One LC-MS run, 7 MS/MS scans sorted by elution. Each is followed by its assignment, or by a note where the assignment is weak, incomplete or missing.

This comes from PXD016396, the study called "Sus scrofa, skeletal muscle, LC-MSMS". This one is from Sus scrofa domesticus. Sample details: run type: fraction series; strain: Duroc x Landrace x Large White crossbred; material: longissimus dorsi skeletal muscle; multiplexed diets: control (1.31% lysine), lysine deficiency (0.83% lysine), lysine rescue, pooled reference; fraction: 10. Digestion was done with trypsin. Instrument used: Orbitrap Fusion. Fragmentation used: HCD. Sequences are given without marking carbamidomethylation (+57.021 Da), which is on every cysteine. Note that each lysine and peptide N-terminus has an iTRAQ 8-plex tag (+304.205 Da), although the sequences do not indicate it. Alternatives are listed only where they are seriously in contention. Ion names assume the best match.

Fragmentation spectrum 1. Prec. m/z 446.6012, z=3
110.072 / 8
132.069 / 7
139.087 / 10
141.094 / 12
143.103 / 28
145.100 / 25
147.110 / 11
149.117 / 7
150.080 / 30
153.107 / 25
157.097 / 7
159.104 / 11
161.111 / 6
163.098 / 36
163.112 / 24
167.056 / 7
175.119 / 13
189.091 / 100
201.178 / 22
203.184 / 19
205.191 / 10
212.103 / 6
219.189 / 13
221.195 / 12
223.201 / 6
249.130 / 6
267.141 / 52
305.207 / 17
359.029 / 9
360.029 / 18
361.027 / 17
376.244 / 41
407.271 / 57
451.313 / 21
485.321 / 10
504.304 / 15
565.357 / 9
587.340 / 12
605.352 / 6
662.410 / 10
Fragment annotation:
ion	m/z
y1 +K	451.313
y2 +N	565.357
y3 +P	662.410
b1 +A	376.244
b2 +Q	504.304
b3 +T	605.352
b3-H2O	587.340
Suggested sequence: AQTAPNK
Assignment confidence: 99%
Calculated mass: 1336.7924 Da

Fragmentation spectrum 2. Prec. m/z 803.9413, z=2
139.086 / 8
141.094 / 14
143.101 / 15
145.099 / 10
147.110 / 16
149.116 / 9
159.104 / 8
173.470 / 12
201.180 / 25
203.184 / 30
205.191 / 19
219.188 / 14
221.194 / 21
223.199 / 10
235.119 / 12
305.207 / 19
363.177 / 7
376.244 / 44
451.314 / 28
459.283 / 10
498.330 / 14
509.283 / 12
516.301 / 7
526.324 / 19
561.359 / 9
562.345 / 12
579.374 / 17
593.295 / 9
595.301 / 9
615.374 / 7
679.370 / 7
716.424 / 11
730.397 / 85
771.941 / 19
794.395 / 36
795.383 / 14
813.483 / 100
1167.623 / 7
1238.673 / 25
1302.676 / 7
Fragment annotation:
ion	m/z
y1 +K	451.314
y2 +Q	579.374
y3 +H	716.424
y4 +P	813.483
b1 +A	376.244
b4 +M[+15.9949]GV	679.370
b5 +D	794.395
y2-H2O	561.359
y2-NH3	562.345
b2-CH4SO	459.283
b3-CH4SO	516.301
b4-CH4SO	615.374
b5-CH4SO	730.397
precursor-CH4SO^2+	771.941
internal PHQ	363.177
Suggested sequence: AM[+15.9949]GVDPHQK
Assignment confidence: 99%
Calculated mass: 1605.8758 Da

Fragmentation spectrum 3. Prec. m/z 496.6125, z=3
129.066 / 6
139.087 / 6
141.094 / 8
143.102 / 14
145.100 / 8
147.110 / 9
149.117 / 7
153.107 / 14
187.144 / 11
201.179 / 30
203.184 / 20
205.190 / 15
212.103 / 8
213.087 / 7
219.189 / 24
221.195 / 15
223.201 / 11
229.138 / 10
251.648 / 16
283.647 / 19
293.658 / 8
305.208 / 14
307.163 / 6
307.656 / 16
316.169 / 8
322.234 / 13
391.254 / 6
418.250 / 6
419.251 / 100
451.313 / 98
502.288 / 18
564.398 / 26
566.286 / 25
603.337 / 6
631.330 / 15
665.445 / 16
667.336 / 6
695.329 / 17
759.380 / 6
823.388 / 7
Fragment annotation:
ion	m/z
y1 +K	451.313
y2 +I	564.398
y3 +T	665.445
b1 +N	419.251
b2 +M[+15.9949]	566.286
b3 +E	695.329
b4 +Q	823.388
b2-CH4SO	502.288
b3-CH4SO	631.330
a1	391.254
a3	667.336
tag ion	305.208
Suggested sequence: NM[+15.9949]EQTIK
Assignment confidence: 99%
Calculated mass: 1486.8275 Da

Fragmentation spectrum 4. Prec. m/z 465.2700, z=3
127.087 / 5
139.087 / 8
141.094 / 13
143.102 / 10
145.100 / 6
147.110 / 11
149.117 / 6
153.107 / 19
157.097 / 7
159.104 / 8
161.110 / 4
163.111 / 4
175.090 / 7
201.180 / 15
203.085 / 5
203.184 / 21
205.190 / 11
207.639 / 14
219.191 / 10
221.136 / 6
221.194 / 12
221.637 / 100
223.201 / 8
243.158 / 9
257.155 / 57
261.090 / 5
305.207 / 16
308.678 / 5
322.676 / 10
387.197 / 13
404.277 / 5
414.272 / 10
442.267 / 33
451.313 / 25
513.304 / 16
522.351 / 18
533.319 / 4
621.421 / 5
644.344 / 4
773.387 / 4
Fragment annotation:
ion	m/z
y1 +K	451.313
y2 +A	522.351
y3 +V	621.421
b1 +H	442.267
b1^2+	221.637
b2 +A	513.304
b2^2+	257.155
b3 +M	644.344
b3^2+	322.676
b4 +E	773.387
b4^2+	387.197
a1	414.272
internal AM-CO	175.090
internal AM	203.085
internal ME	261.090
tag ion	305.207
Suggested sequence: HAMEVAK
Assignment confidence: 99%
Calculated mass: 1392.8009 Da

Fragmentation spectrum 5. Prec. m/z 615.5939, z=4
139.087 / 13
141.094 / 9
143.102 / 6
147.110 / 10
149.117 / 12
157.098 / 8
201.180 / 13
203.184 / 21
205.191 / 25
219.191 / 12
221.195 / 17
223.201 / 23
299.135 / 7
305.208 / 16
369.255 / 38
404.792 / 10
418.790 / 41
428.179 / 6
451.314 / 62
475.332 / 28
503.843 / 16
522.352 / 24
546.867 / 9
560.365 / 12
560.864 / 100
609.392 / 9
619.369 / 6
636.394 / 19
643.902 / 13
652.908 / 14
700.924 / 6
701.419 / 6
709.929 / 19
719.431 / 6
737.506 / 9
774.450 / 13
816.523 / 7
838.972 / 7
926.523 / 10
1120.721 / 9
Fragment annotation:
ion	m/z
y1 +K	451.314
y2 +A	522.352
y3 +N	636.394
b1 +K	737.506
b1^2+	369.255
b2^2+ +V	418.790
b3^2+ +L	475.332
b4^2+ +G	503.843
b5 +N	1120.721
b5^2+	560.864
b6^2+ +P	609.392
b7^2+ +S	652.908
b8^2+ +N	709.929
b9^2+ +E	774.450
b10^2+ +E	838.972
y3-NH3	619.369
y4-CH4SO	719.431
b7-H2O^2+	643.902
b8-H2O^2+	700.924
b8-NH3^2+	701.419
internal NPS	299.135
Suggested sequence: KVLGNPSNEEM[+15.9949]NAK
Assignment confidence: 99%
Calculated mass: 2458.3618 Da

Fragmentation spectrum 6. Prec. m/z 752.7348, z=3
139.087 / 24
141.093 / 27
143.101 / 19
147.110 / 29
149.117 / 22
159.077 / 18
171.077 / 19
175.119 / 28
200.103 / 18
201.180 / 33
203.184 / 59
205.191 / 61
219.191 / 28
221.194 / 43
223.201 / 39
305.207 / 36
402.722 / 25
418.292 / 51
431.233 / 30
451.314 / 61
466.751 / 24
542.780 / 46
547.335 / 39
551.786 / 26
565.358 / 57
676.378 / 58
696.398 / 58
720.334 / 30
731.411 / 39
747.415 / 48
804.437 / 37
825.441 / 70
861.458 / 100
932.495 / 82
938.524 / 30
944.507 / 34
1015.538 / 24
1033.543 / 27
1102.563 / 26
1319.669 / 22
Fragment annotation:
ion	m/z
y1 +R	175.119
b4	720.334
precursor-CH4SO^3+	731.411
Suggested sequence: GQDDLKEQLAM[+15.9949]VER
Assignment confidence: 60%
Likely co-fragmented peptide: LEEAGGATSAQIEMNK (3+, m/z 753.07): b2 547.335, y2 565.358, b3 676.378, y3 696.398, b4 747.415, b5 804.437, y4 825.441, b6 861.458, b7 932.495, y5 938.524, b8 1033.543, b11 1319.669

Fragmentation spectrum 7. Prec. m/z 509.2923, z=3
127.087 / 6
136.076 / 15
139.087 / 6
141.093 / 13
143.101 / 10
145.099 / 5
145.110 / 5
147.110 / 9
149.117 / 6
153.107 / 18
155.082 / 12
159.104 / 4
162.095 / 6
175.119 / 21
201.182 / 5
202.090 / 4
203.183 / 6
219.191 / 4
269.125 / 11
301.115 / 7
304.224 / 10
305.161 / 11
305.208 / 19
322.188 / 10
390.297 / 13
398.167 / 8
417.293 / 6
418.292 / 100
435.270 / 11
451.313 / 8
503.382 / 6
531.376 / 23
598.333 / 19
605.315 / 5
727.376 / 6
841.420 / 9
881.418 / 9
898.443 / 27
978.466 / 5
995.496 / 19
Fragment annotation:
ion	m/z
y1 +R	175.119
y2 +F	322.188
y3 +I	435.270
y4 +Y	598.333
y5 +E	727.376
y6 +N	841.420
y7 +G	898.443
y8 +P	995.496
b1 +L	418.292
b2 +L	531.376
y2-NH3	305.161
y7-NH3	881.418
y8-NH3	978.466
a1	390.297
a2	503.382
internal PG-CO	127.087
internal PG	155.082
internal PGN	269.125
internal GNE	301.115
internal PGNE	398.167
imm. Y	136.076
Suggested sequence: LLPGNEYIFR
Assignment confidence: 99%
Calculated mass: 1524.8607 Da